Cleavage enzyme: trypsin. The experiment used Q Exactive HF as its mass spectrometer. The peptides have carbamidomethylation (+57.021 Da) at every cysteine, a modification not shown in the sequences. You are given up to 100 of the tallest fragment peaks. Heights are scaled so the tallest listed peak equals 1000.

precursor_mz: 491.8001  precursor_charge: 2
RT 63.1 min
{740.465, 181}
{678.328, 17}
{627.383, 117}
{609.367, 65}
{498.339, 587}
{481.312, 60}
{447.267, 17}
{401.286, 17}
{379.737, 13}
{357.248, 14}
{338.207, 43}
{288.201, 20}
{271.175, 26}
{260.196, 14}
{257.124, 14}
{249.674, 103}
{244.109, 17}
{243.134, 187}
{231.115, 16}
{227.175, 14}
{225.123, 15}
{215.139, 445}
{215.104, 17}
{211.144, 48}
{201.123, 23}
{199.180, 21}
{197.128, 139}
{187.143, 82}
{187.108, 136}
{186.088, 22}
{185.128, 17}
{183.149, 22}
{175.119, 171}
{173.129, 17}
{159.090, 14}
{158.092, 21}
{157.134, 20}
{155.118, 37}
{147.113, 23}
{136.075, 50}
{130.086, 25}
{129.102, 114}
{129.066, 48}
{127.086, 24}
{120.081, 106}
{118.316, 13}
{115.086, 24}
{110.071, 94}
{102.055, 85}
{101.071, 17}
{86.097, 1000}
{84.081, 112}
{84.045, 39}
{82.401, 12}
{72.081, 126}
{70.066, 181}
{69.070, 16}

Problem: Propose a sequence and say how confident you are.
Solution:
1. EILEPLIR - secure, 99%

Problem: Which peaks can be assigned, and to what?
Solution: [(86.097, "imm L/I"), (498.339, "y4"), (215.139, "a2"), (243.134, "b2"), (70.066, "imm P"), (740.465, "y6"), (175.119, "y1"), (627.383, "y5"), (249.674, "y4++"), (102.055, "a1"), (609.367, "y5-H2O"), (481.312, "y4-NH3"), (211.144, "int PL"), (338.207, "b3-H2O"), (84.045, "imm E-H2O"), (271.175, "y2-NH3"), (183.149, "int PL-CO"), (199.180, "int IL-CO"), (158.092, "y1-NH3"), (288.201, "y2"), (401.286, "y3"), (225.123, "b2-H2O"), (227.175, "int IL")]

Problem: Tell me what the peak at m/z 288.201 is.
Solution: Identity of m/z 288.201: y2 - the last 2 residues (IR), charge 1+.